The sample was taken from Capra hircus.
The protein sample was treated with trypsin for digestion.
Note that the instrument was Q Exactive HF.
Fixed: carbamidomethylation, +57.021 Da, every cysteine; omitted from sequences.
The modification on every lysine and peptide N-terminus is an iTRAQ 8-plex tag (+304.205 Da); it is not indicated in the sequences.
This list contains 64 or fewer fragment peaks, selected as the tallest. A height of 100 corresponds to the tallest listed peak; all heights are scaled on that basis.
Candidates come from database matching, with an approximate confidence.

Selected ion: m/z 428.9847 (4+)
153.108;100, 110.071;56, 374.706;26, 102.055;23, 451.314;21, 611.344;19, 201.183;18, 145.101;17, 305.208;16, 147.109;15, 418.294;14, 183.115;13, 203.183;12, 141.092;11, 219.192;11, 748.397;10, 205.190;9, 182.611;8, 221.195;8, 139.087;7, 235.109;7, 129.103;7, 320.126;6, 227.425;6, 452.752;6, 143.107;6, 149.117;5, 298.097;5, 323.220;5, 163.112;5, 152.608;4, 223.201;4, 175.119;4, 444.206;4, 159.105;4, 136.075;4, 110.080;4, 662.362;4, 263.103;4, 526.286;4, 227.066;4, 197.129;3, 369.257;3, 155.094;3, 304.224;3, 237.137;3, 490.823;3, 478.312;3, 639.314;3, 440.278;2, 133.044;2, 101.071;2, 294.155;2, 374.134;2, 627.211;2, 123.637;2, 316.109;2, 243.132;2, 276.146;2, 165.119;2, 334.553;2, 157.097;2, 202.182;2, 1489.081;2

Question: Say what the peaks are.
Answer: 451.314 [y1+ +K], 611.344 [y2+ +C], 748.397 [y3+ +H], 374.706 [y3++], 452.752 [y5++ +GV], 526.286 [y6++ +F], 418.294 [b1+ +I], 662.362 [b3+ +ED], 639.314 [y8-H2O++], 294.155 [GVH internal], 102.055 [Imm-E], 110.071 [Imm-H], 133.044 [Imm-C(cam)], 305.208 [cleaved tag]

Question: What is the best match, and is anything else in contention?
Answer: IEDFGVHCK, probability 99%

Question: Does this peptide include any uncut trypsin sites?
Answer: No, none.